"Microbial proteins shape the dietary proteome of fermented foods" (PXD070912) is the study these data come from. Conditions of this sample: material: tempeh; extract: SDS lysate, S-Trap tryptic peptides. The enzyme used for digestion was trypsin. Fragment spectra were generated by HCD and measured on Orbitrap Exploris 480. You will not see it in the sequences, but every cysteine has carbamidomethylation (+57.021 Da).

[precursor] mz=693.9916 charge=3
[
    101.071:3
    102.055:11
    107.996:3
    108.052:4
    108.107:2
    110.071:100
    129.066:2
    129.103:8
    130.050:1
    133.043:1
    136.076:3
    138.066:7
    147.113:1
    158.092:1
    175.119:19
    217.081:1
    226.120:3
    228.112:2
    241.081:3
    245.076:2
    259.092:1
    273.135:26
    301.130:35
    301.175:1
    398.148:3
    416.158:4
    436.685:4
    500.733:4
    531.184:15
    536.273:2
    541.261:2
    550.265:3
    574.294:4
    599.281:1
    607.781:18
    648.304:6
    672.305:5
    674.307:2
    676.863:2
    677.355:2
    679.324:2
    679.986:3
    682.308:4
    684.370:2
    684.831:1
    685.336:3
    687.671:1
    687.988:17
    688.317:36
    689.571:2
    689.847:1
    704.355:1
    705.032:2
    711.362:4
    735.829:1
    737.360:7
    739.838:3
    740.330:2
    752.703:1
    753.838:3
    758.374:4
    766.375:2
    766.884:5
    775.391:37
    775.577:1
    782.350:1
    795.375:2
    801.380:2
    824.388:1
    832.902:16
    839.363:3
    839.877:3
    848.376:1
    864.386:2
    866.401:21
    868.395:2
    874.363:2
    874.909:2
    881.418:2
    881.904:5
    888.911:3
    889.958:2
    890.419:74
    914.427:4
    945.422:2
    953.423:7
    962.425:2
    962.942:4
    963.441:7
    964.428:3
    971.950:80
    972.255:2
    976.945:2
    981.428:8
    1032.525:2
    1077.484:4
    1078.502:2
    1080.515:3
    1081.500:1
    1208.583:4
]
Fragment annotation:
y1 175.119
y5 574.294
y6 737.360
y7 866.401
y8 981.428
y10 1208.583
y12^2+ 711.362
y13^2+ 775.391
y14^2+ 832.902
y15^2+ 890.419
y16^2+ 971.950
y16^3+ 648.304
b2 301.130
b3 416.158
b4 531.184
b7^2+ 436.685
b8^2+ 500.733
b9^2+ 550.265
b10^2+ 607.781
b11^2+ 672.305
b12^2+ 753.838
b13^2+ 782.350
b14^2+ 839.363
b15^2+ 888.911
b16^2+ 953.423
y1-NH3 158.092
y13-H2O^2+ 766.375
y13-NH3^2+ 766.884
y14-NH3^2+ 824.388
y15-H2O^2+ 881.418
y15-NH3^2+ 881.904
y16-H2O^2+ 962.942
y16-NH3^2+ 963.441
b3-H2O 398.148
b9-H2O^2+ 541.261
a2 273.135
p-H2O^3+ 687.988
p-NH3^3+ 688.317
internal DE-CO 217.081
internal DE 245.076
imm. Q 101.071
imm. E 102.055
imm. H 110.071
imm. Y 136.076
Assignment: HYDDQGRKVDEYGNVER
Estimated probability: 99%
Could also be: n/a
PTMs: none | Calculated mass: 2078.9406 Da | Precursor mass error: +5.9 ppm | Share of listed intensity explained: 83% | Neutral mass: 2078.953 Da | Stretches of unproven order: G6-R7